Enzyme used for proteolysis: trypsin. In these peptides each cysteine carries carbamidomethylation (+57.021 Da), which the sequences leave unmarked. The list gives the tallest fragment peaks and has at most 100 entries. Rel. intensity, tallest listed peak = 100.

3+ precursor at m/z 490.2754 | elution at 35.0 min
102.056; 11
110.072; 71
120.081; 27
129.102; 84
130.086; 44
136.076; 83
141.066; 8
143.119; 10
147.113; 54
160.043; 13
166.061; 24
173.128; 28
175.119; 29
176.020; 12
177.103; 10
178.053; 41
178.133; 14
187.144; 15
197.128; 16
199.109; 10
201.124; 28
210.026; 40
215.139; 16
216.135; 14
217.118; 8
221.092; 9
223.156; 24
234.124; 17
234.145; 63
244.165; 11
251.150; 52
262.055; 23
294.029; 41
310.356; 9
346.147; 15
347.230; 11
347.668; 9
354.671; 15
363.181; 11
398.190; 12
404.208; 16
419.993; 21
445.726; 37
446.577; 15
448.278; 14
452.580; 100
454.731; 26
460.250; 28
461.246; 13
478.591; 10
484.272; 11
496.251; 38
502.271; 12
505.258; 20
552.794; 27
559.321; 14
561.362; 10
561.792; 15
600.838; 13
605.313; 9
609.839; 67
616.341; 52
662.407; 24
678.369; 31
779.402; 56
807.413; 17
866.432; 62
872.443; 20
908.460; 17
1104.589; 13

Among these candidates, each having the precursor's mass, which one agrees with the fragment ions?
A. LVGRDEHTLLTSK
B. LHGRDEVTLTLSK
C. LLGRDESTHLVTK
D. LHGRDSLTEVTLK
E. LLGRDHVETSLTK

B
A count of matched b and y ions gives 10 for A, 15 for B, 6 for C, 7 for D and 3 for E.

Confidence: confident
Marked peaks: y1 +K (147.113), y2 +S (234.145), y3 +L (347.230), y4 +T (448.278), y5 +L (561.362), y6 +T (662.407), y11(2+) (609.839), y12(2+) +H (678.369), y12(3+) (452.580), b2 +LH (251.150), b6(2+) (354.671), b7 +V (807.413), b7(2+) (404.208), b8 +T (908.460), b8(2+) (454.731), b10(2+) +LT (561.792), y1-H2O (129.102), y1-NH3 (130.086), y2-H2O (216.135), y2-NH3 (217.118), y11-H2O(2+) (600.838), b8-H2O(2+) (445.726), b9-H2O(2+) (502.271), b10-H2O (1104.589), b10-H2O(2+) (552.794), a2 (223.156), p-H2O(3+) (484.272), imm E (102.056), imm H (110.072)